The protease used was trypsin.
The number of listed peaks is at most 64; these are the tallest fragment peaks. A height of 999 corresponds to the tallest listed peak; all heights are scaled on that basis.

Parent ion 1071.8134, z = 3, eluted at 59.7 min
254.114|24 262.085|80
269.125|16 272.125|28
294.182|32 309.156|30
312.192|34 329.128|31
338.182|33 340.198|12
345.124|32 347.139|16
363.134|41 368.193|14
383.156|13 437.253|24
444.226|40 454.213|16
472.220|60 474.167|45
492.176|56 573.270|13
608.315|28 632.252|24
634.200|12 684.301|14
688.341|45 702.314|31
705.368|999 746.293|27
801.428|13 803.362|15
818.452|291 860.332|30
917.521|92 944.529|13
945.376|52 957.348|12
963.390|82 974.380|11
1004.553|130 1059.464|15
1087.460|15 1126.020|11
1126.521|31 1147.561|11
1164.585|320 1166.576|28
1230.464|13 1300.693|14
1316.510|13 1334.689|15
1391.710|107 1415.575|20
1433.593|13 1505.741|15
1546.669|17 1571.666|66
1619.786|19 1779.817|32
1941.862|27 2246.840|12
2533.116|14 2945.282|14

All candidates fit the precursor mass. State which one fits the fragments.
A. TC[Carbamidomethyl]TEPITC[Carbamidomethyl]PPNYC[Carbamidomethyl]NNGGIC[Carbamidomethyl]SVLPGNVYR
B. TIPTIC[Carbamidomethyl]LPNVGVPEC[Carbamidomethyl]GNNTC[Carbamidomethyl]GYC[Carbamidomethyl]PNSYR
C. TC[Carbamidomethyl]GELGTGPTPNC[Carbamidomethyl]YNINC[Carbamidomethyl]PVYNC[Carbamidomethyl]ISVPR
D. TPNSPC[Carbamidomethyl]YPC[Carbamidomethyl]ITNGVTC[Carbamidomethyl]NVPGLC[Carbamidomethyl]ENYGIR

(A)

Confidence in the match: 99%
Annotated peaks: y2 +YR = 338.182 | y3 +V = 437.253 | y5 +GN = 608.315 | y6 +P = 705.368 | y7 +L = 818.452 | y8 +V = 917.521 | y9 +S = 1004.553 | y10 +C[Carbamidomethyl] = 1164.585 | y12 +GI = 1334.689 | y13 +G = 1391.710 | y14 +N = 1505.741 | y15 +N = 1619.786 | y16 +C[Carbamidomethyl] = 1779.817 | y20^2 = 1126.020 | b2 +TC[Carbamidomethyl] = 262.085 | b3 +T = 363.134 | b4 +E = 492.176 | b6 +PI = 702.314 | b7 +T = 803.362 | b8 +C[Carbamidomethyl] = 963.390 | y6-17 = 688.341 | y7-17 = 801.428 | y10-17 = 1147.561 | b3-18 = 345.124 | b4-18 = 474.167 | b6-18 = 684.301 | b8-18 = 945.376 | internal PGN = 269.125 | internal PIT-18 = 294.182 | internal PPN = 309.156 | internal PIT = 312.192 | internal C[Carbamidomethyl]SV-18 = 329.128 | internal C[Carbamidomethyl]SV = 347.139 | internal PGNV = 368.193 | internal PITC[Carbamidomethyl] = 472.220 | internal PPNYC[Carbamidomethyl] = 632.252 | internal PPNYC[Carbamidomethyl]N = 746.293